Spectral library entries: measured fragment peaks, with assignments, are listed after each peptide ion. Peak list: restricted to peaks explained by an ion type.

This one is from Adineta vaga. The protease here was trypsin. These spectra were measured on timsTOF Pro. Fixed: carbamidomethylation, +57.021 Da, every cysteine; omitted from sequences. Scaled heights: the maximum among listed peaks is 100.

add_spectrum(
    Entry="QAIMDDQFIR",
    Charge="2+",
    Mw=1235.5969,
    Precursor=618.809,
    peakList=[(1108.547, 9, "y9"), (1037.509, 51, "y8"), (924.426, 100, "y7"), (906.411, 3, "y7-18"), (793.385, 61, "y6"), (784.335, 4, "b7-18"), (776.357, 3, "y6-17"), (775.372, 3, "y6-18"), (678.357, 31, "y5"), (660.351, 3, "y5-18"), (656.268, 7, "b6-18"), (609.801, 46, "prec-18^2"), (563.328, 17, "y4"), (546.304, 2, "y4-17"), (545.316, 3, "y4-18"), (490.159, 6, "MDDQ internal"), (435.271, 5, "y3"), (313.187, 8, "b3"), (296.161, 5, "b3-17"), (288.202, 2, "y2")]
)
Confidence: 99%